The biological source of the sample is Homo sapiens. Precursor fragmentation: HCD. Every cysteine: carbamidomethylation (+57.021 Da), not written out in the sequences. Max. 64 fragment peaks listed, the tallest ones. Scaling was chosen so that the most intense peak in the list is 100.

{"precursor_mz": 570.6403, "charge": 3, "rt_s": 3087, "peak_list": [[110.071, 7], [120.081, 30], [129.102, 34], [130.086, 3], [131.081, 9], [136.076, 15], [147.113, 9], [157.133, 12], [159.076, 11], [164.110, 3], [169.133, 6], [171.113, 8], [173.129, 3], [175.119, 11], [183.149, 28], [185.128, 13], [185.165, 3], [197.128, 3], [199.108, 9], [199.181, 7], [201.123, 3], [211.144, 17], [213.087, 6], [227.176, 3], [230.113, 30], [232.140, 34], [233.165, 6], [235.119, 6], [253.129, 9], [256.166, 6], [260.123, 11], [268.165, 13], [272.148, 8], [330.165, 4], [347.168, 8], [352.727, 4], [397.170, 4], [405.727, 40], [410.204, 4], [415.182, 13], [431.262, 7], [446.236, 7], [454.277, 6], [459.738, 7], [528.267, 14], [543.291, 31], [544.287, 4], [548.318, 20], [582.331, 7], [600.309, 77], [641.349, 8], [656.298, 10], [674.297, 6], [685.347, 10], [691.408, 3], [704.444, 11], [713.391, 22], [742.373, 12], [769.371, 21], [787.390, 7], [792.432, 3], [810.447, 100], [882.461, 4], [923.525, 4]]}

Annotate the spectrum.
{"175.119": "y1", "232.140": "y2", "347.168": "y3", "446.236": "y4", "543.291": "y5", "272.148": "y5++", "600.309": "y6", "713.391": "y7", "810.447": "y8", "405.727": "y8++", "923.525": "y9", "159.076": "b2", "260.123": "b3", "674.297": "b7", "787.390": "b8", "792.432": "y8-H2O", "769.371": "b8-H2O", "882.461": "b9-H2O", "131.081": "a2", "169.133": "int PV-CO", "171.113": "int LG", "183.149": "int LP-CO", "197.128": "int PV", "199.108": "int TP", "199.181": "int LL-CO", "211.144": "int LP", "227.176": "int LL", "268.165": "int PLG", "330.165": "int SEL", "415.182": "int PTSE", "528.267": "int PTSEL", "641.349": "int PTSELL"}

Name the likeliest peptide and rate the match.
  SATPTSELLPLGPVDGR [very strong]

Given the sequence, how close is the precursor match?
Calculation gives m/z 570.6405, hence an error of -0.3 ppm.

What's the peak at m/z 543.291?
m/z 543.291 is assigned as y5, that is, the last 5 residues (PVDGR), charge 1+.